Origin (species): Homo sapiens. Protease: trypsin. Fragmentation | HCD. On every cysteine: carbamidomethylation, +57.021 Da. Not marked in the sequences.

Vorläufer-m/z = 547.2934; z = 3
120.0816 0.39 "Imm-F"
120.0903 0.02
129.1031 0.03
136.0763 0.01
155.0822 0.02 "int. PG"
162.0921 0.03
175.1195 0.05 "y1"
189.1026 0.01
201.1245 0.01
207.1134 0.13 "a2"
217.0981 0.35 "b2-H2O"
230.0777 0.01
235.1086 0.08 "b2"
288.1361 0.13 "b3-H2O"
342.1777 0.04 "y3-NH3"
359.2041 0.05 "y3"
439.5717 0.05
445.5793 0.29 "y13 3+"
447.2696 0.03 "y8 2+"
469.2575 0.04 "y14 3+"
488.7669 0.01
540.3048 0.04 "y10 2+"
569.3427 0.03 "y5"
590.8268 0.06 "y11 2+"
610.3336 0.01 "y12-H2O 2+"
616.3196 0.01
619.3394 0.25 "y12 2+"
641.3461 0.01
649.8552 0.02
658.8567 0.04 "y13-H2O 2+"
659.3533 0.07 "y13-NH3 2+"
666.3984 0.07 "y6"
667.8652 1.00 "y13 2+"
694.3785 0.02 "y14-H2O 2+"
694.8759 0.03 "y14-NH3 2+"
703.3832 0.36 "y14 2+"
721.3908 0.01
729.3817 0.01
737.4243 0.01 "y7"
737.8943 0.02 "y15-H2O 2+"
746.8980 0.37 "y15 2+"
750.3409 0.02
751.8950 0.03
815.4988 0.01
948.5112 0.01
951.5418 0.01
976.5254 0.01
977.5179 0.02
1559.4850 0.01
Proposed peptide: FSAPGTGERAPPLPSR (99%)
Molecular formula: C72H114N22O22; Calculated monoisotopic mass: 1638.8478 Da; Protein: Deoxyribonuclease-1-like 2 (DNASE1L2, Q92874); Location: 134-149; Species: Homo sapiens; Residues whose order the peaks leave open: G7-E8, P12-L13, P14-S15